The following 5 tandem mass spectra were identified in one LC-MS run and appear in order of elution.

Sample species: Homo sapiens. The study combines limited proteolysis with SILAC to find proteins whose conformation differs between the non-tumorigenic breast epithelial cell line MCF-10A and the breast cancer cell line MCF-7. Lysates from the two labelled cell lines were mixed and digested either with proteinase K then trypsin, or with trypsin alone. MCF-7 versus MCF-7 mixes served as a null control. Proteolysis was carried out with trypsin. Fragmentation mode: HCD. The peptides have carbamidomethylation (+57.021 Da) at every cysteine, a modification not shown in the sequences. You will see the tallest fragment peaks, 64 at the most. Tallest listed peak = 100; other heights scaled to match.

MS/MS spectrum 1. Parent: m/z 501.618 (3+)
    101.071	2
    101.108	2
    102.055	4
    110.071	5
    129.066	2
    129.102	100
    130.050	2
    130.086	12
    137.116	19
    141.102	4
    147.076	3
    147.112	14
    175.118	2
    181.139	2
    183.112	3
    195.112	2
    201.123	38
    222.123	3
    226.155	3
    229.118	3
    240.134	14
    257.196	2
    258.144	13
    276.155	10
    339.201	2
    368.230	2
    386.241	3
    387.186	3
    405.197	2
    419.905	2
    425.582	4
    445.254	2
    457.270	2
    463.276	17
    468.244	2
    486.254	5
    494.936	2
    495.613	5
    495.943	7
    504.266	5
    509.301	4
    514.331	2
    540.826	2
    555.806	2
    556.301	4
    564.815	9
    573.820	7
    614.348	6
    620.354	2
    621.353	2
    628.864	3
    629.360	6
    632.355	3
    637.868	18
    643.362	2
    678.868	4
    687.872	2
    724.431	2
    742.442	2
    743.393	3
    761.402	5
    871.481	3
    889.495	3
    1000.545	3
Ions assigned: y1 +K 147.112; y2 +E 276.155; y3 +E 405.197; y4 +V 504.266; y5 +K 632.355; y6 +E 761.402; y7 +K 889.495; y7++ 445.254; y8++ +K 509.301; y9++ +E 573.820; y10++ +K 637.868; y10+++ 425.582; y11+++ +L 463.276; b2 +DL 229.118; b4 +KE 486.254; b5 +K 614.348; b6 +K 742.442; b7 +E 871.481; b11++ 678.868; y1-H2O 129.102; y1-NH3 130.086; y2-H2O 258.144; y3-H2O 387.186; y6-H2O 743.393; y9-H2O++ 564.815; y10-H2O++ 628.864; y10-NH3++ 629.360; b3-H2O 339.201; b4-H2O 468.244; b6-H2O 724.431; b9-H2O++ 540.826; a2 201.123; precursor-H2O+++ 495.613; precursor-NH3+++ 495.943; int. KK 257.196; int. KEK-H2O 368.230; int. KEK 386.241; int. KEKK 514.331; Imm-K 101.108; Imm-E 102.055
Peptide: DLKEKKEKVEEK
Assignment confidence: confident, 99%
Other possibilities: n/a
Modified residues: none
Calculated mass: 1501.8352 Da
Organism: Homo sapiens

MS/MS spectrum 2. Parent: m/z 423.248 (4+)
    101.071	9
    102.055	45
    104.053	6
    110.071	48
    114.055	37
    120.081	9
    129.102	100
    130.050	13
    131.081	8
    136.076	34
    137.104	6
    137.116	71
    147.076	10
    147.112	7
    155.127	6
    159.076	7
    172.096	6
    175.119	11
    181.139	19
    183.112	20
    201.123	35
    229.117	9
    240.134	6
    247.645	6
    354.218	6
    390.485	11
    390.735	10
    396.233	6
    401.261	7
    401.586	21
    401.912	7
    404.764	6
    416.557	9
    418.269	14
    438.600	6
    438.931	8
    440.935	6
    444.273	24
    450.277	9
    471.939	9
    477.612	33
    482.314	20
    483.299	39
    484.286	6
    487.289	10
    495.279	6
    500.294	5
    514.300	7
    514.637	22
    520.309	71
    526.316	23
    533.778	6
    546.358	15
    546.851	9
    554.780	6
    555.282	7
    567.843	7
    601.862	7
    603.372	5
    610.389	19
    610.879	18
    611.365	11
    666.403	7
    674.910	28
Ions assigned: y1 +K 147.112; y3 +FR 450.277; y5++ +RT 354.218; y6++ +K 418.269; y7++ +K 482.314; y8++ +K 546.358; y9++ +Q 610.389; y10++ +E 674.910; y11+++ +V 483.299; y12+++ +E 526.316; b1 +[Acetyl]-A 114.055; y1-H2O 129.102; y10-NH3++ 666.403; int. EQKK 514.300; Imm-Q 101.071; Imm-E 102.055; Imm-F 120.081
Peptide: [Acetyl]-AEVEQKKKRTFRK
Assignment confidence: confident, 99%
Other possibilities: n/a
Modified residues: acetylation on the N-terminus
Calculated mass: 1688.9686 Da
Organism: Homo sapiens

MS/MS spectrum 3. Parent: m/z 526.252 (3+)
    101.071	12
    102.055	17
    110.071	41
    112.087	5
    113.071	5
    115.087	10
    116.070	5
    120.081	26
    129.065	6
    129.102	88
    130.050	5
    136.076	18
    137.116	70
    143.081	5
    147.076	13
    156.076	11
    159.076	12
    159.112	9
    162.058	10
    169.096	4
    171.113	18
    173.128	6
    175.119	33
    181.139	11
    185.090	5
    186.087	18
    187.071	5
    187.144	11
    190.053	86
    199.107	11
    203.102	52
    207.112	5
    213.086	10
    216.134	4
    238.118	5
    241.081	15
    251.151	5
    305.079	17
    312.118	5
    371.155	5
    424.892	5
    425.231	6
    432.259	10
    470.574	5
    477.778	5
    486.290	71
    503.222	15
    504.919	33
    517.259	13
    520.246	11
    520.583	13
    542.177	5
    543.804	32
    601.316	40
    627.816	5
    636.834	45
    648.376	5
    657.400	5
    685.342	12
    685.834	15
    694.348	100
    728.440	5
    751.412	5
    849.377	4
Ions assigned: y1 +R 175.119; y4 +GSL 432.259; y6 +PK 657.400; y7 +A 728.440; y9++ +SR 486.290; y10++ +D 543.804; y11++ +D 601.316; y12++ +A 636.834; y12+++ 424.892; y13++ +D 694.348; b1 +[Acetyl]-M[Oxidation] 190.053; b2 +D 305.079; y9-NH3++ 477.778; y13-H2O++ 685.342; y13-NH3++ 685.834; b2-CH4SO 241.081; b3-CH4SO 312.118; a1 162.058; precursor-CH4SO+++ 504.919; precursor-H2O+++ 520.246; int. DA-CO 159.076; int. AP 169.096; int. DA 187.071; Imm-R-NH3 112.087; y12+++ iso1 425.231; precursor-H2O+++ iso1 520.583
Peptide: [Acetyl]-M[Oxidation]DADDSRAPKGSLR
Assignment confidence: confident, 99%
Other possibilities: n/a
Modified residues: acetylation on the N-terminus and oxidation on M1
Calculated mass: 1575.7311 Da
Organism: Homo sapiens

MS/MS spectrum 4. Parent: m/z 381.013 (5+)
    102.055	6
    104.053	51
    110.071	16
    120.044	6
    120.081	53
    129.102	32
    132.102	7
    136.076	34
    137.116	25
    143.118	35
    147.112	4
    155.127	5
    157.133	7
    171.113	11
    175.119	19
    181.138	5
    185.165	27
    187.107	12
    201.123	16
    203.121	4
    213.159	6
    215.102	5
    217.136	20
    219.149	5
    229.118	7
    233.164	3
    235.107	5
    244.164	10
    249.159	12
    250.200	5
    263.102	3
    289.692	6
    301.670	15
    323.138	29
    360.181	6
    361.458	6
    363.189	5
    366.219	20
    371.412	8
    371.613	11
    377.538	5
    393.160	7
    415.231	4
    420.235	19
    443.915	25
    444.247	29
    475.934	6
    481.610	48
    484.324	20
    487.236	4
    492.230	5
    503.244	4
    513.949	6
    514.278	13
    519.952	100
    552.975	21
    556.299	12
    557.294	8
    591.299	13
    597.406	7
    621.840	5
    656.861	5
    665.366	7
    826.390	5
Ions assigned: y1 +R 175.119; y5++ 301.670; y10+++ 377.538; y11+++ +K 420.235; y12++ +A 665.366; y12+++ 443.915; y13+++ +L 481.610; y14+++ +D 519.952; y15+++ +V 552.975; y10-NH3++ 557.294; y12-NH3++ 656.861; a2 217.136; Imm-E 102.055; Imm-M 104.053; y12+++ iso1 444.247
Peptide: MLVDLAKSRGVEAARER
Assignment confidence: confident, 99%
Other possibilities: n/a
Modified residues: none
Calculated mass: 1900.0313 Da
Organism: Homo sapiens

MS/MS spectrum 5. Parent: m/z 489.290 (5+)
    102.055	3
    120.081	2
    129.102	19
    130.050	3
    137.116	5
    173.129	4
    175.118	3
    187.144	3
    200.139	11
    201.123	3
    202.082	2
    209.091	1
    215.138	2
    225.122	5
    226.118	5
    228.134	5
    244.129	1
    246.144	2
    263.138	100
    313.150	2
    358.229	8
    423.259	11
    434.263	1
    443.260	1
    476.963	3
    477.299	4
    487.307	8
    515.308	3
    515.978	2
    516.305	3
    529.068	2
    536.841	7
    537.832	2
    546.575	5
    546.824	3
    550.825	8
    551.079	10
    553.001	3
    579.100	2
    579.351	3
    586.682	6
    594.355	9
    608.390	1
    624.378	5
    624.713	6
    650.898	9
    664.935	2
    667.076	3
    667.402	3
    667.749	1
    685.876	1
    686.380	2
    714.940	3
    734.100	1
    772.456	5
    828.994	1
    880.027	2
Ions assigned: y1 +R 175.118; y7++ 423.259; y8++ +K 487.307; y9++ +V 536.841; y9+++ 358.229; y10++ +D 594.355; y11++ +L 650.898; y11+++ 434.263; y12++ +K 714.940; y12+++ 476.963; y13++ +D 772.456; y13+++ 515.308; y14++ +L 828.994; y14+++ 553.001; y15+++ +T 586.682; y16+++ +L 624.378; y17+++ +K 667.076; y19+++ +SN 734.100; b1 +[Acetyl]-S 130.050; b12++ 685.876; b2-H2O 225.122; a1 102.055; a2 215.138; int. LSNK 443.260; y12+++ iso1 477.299; y16+++ iso1 624.713
Peptide: [Acetyl]-SLSNKLTLDKLDVKGKRVVMR
Assignment confidence: confident, 99%
Other possibilities: n/a
Modified residues: acetylation on the N-terminus
Calculated mass: 2441.4152 Da
Organism: Homo sapiens